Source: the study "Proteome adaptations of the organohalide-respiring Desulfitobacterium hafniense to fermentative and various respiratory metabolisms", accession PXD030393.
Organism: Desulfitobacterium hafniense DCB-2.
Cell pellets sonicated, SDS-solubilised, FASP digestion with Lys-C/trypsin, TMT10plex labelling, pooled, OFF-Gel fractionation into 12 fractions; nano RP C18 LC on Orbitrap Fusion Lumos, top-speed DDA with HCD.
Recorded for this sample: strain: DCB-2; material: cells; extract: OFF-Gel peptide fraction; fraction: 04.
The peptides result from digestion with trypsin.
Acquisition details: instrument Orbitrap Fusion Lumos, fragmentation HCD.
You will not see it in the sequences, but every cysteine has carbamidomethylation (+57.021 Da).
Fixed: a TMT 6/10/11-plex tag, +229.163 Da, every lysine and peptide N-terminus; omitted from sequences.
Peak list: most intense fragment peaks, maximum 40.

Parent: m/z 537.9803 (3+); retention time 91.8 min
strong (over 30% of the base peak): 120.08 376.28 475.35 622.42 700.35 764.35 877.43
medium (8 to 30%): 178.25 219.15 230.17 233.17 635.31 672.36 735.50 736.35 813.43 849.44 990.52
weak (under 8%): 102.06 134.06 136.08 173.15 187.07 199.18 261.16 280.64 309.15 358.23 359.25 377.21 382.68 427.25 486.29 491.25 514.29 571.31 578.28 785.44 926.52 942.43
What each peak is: 764.35 is b5 | 376.28 is y1 | 475.35 is y2 | 622.42 is y3 | 700.35 is b5-CH4SO | 877.43 is b6 | 120.08 is Imm-F | 813.43 is b6-CH4SO | 735.50 is y4 | 230.17 is cleaved tag | 635.31 is b4 | 990.52 is b7 | 233.17 is LF-CO internal | 736.35 is a5 | 849.44 is a6 | 926.52 is b7-CH4SO | 578.28 is b3 | 491.25 is b2 | 571.31 is b4-CH4SO | 187.07 is GE internal | 261.16 is LF internal | 102.06 is Imm-E | 377.21 is b1 | 514.29 is b3-CH4SO | 359.25 is y1-NH3 | 427.25 is b2-CH4SO
Proposed peptide: M[+15.9949]NSGEILFVK (confidence 0.99)
Mods: oxidation on M1 | Precursor mass error: +5.1 ppm | Intensity explained: 88% | Cleavages seen: 9 of 9 | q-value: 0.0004 | From protein: CRISPR-associated protein, CT1132 family (Dhaf_3938, B8FSG4) | Location: 1-10 | Taxon: Desulfitobacterium hafniense | Observed mass: 1610.919 Da